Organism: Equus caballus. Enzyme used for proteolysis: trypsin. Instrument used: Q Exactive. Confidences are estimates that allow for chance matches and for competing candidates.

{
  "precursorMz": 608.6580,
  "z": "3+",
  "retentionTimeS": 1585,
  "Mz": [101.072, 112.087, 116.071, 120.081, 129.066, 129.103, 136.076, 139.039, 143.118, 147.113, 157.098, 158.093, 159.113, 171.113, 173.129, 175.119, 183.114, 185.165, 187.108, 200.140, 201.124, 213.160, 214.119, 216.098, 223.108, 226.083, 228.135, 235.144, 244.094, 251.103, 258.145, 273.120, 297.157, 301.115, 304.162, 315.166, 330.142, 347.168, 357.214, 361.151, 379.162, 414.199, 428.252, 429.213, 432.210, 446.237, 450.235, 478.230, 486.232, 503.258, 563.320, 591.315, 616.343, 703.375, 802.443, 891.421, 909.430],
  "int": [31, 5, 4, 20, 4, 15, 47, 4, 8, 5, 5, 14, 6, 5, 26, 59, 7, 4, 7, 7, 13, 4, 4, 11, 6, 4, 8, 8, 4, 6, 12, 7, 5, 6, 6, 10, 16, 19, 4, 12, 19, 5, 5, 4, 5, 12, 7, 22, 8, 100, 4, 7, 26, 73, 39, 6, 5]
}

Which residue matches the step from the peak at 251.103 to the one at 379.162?
Spacing 128.059 -> glutamine (Q), residue mass 128.059.

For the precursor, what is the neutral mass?
1822.952 Da, which is the difference m/z − 1.00728 multiplied by 3.

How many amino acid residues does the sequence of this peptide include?
18 residues long.

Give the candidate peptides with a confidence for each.
YSQVISSSGIVSLGVGDR 99%

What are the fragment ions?
y1 +R	175.119
y3 +GD	347.168
y4 +V	446.237
y5 +G	503.258
y6 +L	616.343
y7 +S	703.375
y8 +V	802.443
b2 +YS	251.103
b3 +Q	379.162
b4 +V	478.230
b5 +I	591.315
b9	909.430
y1-NH3	158.093
y2-NH3	273.120
y3-NH3	330.142
y4-NH3	429.213
y5-NH3	486.232
b3-H2O	361.151
b9-H2O	891.421
a2	223.108
a4	450.235
a5	563.320
internal GV-CO	129.103
internal GI-CO	143.118
internal GV	157.098
internal VS-CO	159.113
internal GI	171.113
internal IS-CO	173.129
internal IS-H2O	183.114
internal VI-CO	185.165
internal VS	187.108
internal QV-CO	200.140
internal IS	201.124
internal VI	213.160
internal GVG	214.119
internal SQ	216.098
internal QV	228.135
internal SGI	258.145
internal SQV-H2O	297.157
internal SQV	315.166
internal SGIV	357.214
internal SQVI	428.252
immonium Q	101.072
immonium R-NH3	112.087
immonium Y	136.076

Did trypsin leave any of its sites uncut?
No.